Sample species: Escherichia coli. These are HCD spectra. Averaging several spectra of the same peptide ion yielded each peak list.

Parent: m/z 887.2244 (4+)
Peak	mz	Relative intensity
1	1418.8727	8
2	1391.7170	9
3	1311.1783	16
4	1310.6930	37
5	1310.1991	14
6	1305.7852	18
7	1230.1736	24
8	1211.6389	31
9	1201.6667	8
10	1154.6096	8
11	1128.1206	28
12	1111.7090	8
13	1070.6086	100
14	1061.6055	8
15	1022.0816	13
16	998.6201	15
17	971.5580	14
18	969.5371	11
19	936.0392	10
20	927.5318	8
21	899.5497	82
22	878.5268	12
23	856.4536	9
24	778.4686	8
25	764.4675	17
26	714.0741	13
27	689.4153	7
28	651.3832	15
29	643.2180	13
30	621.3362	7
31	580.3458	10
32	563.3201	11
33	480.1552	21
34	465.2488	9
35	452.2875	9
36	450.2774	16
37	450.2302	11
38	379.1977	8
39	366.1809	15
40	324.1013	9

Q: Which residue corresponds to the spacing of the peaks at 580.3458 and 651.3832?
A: That is a gap of 71.0374, so it matches alanine (A) (residue mass 71.0371).

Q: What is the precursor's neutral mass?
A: 3544.868 Da, the result of (m/z minus 1.00728) times 4.

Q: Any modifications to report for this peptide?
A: Modified: yes (carbamidomethylation on C10 and carbamidomethylation on C29).

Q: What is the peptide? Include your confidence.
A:
1. LAQGPIALYC[Carbamidomethyl]GFDPTADSLHLGHLVPLLC[Carbamidomethyl]LKR: 0.99

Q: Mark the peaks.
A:
ion	m/z
y19++	1070.61
y7	899.55
y20++	1128.12
y22++	1230.17
internal C[Carbamidomethyl]GFD	480.16
y11	1305.79
b8	764.47
y7++	450.28
b7	651.38
y8	998.62
y17++	971.56
y19+++	714.07
y18++	1022.08
y15++	878.53
b6-NH3	563.32
b6	580.35
y16++	936.04
y24++	1391.72
internal YC[Carbamidomethyl]	324.10
y9	1111.71
y19-H2O++	1061.61
b9	927.53
y21++	1201.67
y12	1418.87
y13++	778.47
y5	689.42

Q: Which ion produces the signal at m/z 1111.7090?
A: At m/z 1111.7090: y9, corresponding to the last 9 residues (LVPLLCLKR), charge 1+.

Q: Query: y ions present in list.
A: y5, y7, y8, y9, y11, y12, y13, y15, y16, y17, y18, y19, y20, y21, y22 and y24.